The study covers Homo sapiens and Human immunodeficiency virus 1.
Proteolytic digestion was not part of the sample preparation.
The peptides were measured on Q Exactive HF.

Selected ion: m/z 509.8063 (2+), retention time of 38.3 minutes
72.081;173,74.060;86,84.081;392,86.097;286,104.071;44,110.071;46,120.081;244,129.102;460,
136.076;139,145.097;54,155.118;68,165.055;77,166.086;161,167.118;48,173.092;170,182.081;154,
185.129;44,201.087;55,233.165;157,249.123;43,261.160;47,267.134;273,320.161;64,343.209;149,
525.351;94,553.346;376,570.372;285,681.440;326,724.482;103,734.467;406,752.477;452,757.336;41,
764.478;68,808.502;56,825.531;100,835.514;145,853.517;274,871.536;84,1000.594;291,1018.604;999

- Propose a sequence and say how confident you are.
  RSVPLKATF (99%)

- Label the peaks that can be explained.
  166.09 y1 +F
267.13 y2 +T
343.21 b3 +RSV
553.35 b5 +PL
681.44 b6 +K
752.48 b7 +A
853.52 b8 +T
249.12 y2-H2O
320.16 y3-H2O
734.47 b7-H2O
835.51 b8-H2O
525.35 a5
724.48 a7
825.53 a8
1018.60 precursor
145.10 int(AT-CO)
173.09 int(AT)
72.08 immonium V
74.06 immonium T
84.08 immonium K-NH3
86.10 immonium L/I
120.08 immonium F

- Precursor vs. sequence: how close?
  Theoretical m/z = 509.8058, thus error = +0.9 ppm.

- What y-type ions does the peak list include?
  y1 and y2.